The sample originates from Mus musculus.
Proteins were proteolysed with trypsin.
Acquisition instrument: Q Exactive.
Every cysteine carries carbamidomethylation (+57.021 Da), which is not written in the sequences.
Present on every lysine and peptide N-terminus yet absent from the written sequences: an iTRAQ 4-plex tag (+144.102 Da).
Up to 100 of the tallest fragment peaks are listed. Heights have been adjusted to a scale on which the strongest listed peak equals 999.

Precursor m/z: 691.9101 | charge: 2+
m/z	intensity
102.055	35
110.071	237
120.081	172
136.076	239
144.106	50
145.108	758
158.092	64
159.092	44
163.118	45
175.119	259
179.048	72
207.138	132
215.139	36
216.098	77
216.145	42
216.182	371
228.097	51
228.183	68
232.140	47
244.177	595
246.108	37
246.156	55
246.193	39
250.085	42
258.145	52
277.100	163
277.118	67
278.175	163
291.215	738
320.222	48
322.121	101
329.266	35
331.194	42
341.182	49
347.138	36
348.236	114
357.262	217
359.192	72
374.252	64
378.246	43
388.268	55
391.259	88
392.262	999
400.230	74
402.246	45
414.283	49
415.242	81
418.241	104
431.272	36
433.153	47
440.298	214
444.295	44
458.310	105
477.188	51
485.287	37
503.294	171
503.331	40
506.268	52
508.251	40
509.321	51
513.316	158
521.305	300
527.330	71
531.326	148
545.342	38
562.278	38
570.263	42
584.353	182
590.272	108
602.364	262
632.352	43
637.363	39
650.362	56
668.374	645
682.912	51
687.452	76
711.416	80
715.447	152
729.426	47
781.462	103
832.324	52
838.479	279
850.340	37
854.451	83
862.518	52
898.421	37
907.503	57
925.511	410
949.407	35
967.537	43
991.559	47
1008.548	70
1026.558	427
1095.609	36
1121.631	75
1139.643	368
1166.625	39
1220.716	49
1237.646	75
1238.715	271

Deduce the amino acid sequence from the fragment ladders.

From precursor m/z 691.9101 and charge 2+, the neutral mass comes to 1381.806 Da.

y-ion ladder, read starting at the C-terminus, from H2O plus a proton (19.018):
y1 291.215: +272.197 = K(+144.10)
y2 392.262: +101.047 = T
y3 521.305: +129.043 = E
y4 668.374: +147.069 = F
y5 781.462: +113.088 = L/I
y6 838.479: +57.017 = G
y7 925.511: +87.032 = S
y8 1026.558: +101.047 = T
y9 1139.643: +113.085 = L/I
What is left from the last y ion to MH+: 243.17 = V with the terminal +144.10

b fragments, read from the N-terminus, starting with one proton (1.007):
b1 244.177: +243.170 = V with the terminal +144.10
b2 357.262: +113.085 = L/I
b3 458.310: +101.048 = T
b4 545.342: +87.032 = S
b5 602.364: +57.022 = G
b6 715.447: +113.083 = L/I
b7 862.518: +147.071 = F
b8 991.559: +129.041 = E
From the final b ion to the full peptide (MH+, water subtracted): 373.24 = possibly K(+144.10) + T (order not shown)

We match the spectrum to VLTSGIFETK, calculated mass 1381.806 Da. Caveat: nothing in these steps tells L from I.

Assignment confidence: 99%
Identified fragments: 102.055 (immonium E), 120.081 (immonium F), 145.108 (tag ion), 215.139 (internal LT), 216.182 (a_1+), 228.097 (internal TSG-H2O), 244.177 (b_1+), 246.108 (internal TSG), 258.145 (internal SGI), 277.118 (internal FE), 291.215 (y_1+), 329.266 (a_2+), 357.262 (b_2+), 359.192 (internal LTSG), 374.252 (y_2-H2O+), 392.262 (y_2+), 440.298 (b_3-H2O+), 458.310 (b_3+), 503.294 (y_3-H2O+), 521.305 (y_3+), 527.330 (b_4-H2O+), 545.342 (b_4+), 584.353 (b_5-H2O+), 602.364 (b_5+), 650.362 (y_4-H2O+), 668.374 (y_4+), 682.912 (precursor-H2O++), 687.452 (a_6+), 715.447 (b_6+), 781.462 (y_5+), 838.479 (y_6+), 862.518 (b_7+), 907.503 (y_7-H2O+), 925.511 (y_7+), 991.559 (b_8+), 1008.548 (y_8-H2O+), 1026.558 (y_8+), 1121.631 (y_9-H2O+), 1139.643 (y_9+)